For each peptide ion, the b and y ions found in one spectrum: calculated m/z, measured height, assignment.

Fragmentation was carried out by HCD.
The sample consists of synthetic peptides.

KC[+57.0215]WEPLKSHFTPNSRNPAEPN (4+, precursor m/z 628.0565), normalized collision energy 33
133.061 14 y1
230.114 100 y2
289.133 7 b2
359.156 1 y3
389.531 1 b9 3+
399.199 1 y7 2+
438.553 1 b10 3+
472.236 2 b11 3+
475.212 1 b3
504.587 1 b12 3+
515.263 1 b8 2+
548.263 1 y10 2+
583.792 6 b9 2+
604.255 4 b4
623.646 1 b15 3+
657.327 5 b10 2+
661.660 10 b16 3+
694.011 2 b17 3+
701.308 1 b5
707.850 5 b11 2+
717.690 9 b18 3+
756.377 1 b12 2+
760.704 19 b19 3+
814.392 1 b6
848.414 1 y15 2+
942.487 1 b7
991.986 1 b16 2+
1029.519 1 b8
1076.031 1 b18 2+

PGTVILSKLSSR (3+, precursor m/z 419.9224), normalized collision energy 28
155.081 15 b2
175.119 21 y1
256.129 9 b3
262.151 5 y2
295.685 13 y5 2+
339.201 13 y6 2+
349.183 38 y3
355.198 25 b4
395.743 11 y7 2+
452.285 15 y8 2+
462.267 81 y4
468.282 26 b5
501.819 13 y9 2+
552.343 22 y10 2+
580.854 100 y11 2+
581.366 56 b6
590.362 24 y5
668.398 2 b7
677.394 51 y6
790.478 20 y7
903.562 7 y8

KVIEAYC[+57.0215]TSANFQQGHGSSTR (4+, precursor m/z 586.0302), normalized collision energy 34
175.119 52 y1
228.171 9 b2
276.167 10 y2
322.659 9 y6 2+
341.255 15 b3
351.170 11 y7 2+
352.703 8 b6 2+
363.199 10 y3
415.199 12 y8 2+
450.231 22 y4
470.297 13 b4
479.228 14 y9 2+
507.252 79 y5
541.334 100 b5
552.763 54 y10 2+
609.784 66 y11 2+
644.311 45 y6
645.303 62 y12 2+
688.819 51 y13 2+
689.318 34 b19 3+
701.333 88 y7
704.398 65 b6
739.343 34 y14 2+
829.391 72 y8
864.428 15 b7
957.450 34 y9
1104.518 13 y10

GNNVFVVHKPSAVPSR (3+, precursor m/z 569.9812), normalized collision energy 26
172.072 10 b2
175.119 2 y1
286.115 15 b3
357.201 3 y7 2+
359.204 5 y3
385.183 10 b4
421.248 6 y8 2+
458.272 1 y4
489.778 10 y9 2+
532.251 3 b5
539.312 14 y10 2+
588.846 18 y11 2+
616.341 3 y6
631.320 2 b6
662.380 100 y12 2+
675.370 2 b13 2+
711.914 20 y13 2+
713.394 28 y7
730.388 1 b7
768.936 19 y14 2+
841.489 3 y8
867.447 1 b8
978.548 3 y9
995.542 2 b9

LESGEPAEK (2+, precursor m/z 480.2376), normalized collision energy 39
147.113 31 y1
243.134 18 b2
276.155 27 y2
347.193 34 y3
444.245 100 y4
630.309 3 y6
717.341 35 y7
846.384 11 y8